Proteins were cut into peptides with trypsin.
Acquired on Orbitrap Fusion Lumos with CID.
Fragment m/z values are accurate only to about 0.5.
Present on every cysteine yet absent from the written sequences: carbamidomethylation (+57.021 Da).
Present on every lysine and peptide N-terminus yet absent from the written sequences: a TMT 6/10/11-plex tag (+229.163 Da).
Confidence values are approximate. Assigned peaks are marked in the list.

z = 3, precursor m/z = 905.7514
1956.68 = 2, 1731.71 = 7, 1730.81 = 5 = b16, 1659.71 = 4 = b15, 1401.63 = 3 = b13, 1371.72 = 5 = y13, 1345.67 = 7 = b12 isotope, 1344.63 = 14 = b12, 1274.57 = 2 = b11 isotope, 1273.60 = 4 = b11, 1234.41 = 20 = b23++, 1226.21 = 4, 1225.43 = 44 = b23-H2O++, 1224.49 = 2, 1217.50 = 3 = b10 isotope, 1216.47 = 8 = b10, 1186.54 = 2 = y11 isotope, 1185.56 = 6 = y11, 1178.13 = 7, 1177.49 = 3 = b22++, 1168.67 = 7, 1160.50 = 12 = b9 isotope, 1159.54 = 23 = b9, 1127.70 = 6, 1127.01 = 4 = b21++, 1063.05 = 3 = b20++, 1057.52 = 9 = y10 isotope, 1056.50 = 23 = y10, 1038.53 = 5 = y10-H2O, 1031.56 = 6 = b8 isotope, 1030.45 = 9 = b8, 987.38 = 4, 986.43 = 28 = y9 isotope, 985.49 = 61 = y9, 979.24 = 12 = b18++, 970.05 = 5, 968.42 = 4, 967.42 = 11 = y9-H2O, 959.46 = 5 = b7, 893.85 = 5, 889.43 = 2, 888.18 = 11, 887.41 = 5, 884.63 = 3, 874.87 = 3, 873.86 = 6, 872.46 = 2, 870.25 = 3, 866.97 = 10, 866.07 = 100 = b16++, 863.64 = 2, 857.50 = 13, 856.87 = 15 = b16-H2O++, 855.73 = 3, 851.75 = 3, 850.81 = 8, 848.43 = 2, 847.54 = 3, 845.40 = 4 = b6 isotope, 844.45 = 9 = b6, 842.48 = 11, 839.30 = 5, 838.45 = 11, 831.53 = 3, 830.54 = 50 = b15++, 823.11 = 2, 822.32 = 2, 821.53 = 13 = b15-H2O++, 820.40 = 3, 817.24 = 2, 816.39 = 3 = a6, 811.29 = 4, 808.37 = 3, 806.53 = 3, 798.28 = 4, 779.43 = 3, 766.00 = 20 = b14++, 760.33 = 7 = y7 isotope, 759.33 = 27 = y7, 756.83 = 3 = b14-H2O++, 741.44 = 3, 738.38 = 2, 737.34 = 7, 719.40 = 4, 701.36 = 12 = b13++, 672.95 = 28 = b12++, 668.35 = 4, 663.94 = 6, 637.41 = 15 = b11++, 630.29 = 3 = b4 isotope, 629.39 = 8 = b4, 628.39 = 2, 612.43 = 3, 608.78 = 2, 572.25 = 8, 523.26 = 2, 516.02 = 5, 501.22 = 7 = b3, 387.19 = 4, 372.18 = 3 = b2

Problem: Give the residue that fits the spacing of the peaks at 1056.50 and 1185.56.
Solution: Gap 129.06: glutamate (E), residue mass 129.04.

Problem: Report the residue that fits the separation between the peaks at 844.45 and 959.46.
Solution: The residue mass of aspartate (D) is 115.03, which matches the gap of 115.01.

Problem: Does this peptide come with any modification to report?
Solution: No, nothing to report.

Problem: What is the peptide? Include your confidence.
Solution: AAEQSQDAEGGAGEEAPEPAQTLTE
Probability correct: 0.99

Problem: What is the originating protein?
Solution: non-specific serine/threonine protein kinase (Slk, A6JHQ8), residues 559 to 583.

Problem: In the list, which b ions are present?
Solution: b2, b3, b4, b6, b7, b8, b9, b10, b11, b12, b13, b14, b15, b16, b18, b20, b21, b22 and b23.

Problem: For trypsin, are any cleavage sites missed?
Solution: None present.

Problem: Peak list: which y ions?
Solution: y7, y9, y10, y11 and y13.